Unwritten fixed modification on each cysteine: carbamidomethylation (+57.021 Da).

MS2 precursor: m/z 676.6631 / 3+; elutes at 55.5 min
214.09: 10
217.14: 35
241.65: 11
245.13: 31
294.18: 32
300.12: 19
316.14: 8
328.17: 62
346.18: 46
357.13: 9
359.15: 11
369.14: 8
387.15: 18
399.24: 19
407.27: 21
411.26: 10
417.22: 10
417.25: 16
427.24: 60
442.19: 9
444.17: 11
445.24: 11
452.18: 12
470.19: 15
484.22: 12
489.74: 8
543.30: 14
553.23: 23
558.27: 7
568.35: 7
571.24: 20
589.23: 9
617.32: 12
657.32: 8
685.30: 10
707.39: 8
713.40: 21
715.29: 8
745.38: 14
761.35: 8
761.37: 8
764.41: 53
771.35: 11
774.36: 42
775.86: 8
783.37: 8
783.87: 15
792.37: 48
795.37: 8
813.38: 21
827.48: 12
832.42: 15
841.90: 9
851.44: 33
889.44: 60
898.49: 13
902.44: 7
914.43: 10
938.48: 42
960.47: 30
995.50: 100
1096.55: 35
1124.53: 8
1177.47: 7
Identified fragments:
a(2) 217.14
b(2) 245.13
y(2) 294.18
int. PSD 300.12
b(3)-H2O 328.17
b(3) 346.18
int. PSDS 387.15
y(3) 407.27
y(7)-H2O 2+ 417.22
a(4) 417.25
b(4)-H2O 427.24
b(4) 445.24
y(9)-NH3 2+ 489.74
y(5) 707.39
y(6) 764.41
y(15)-H2O 2+ 783.37
y(15)-H2O 2+ 13C 783.87
y(15) 2+ 792.37
b(8)-H2O 813.38
y(16) 2+ 841.90
y(7) 851.44
b(9)-H2O 914.43
y(8) 938.48
y(9) 995.50
y(10) 1096.55
Best hit: LMTVPSDSTTGSSGNWLFK, probability 0.99
Modifications: none | Elemental formula: C89H138N22O30S | Share of listed intensity explained: 58% | Bonds covered: 11 of 18 | Organism: Arabidopsis thaliana | Precursor neutral mass: 2026.967 Da | Order taken from the database: L1-M2, P5-T9, N15-W16, F18-K19

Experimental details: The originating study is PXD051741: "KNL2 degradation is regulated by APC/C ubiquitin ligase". The specimen is from Arabidopsis thaliana. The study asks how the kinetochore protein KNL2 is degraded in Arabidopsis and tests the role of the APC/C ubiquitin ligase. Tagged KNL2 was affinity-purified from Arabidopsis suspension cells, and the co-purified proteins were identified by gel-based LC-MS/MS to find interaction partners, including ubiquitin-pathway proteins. Recorded for this sample: extract: IgG bead affinity purification, in-gel tryptic digest. The proteins were cleaved with trypsin. Spectrometer: maXis.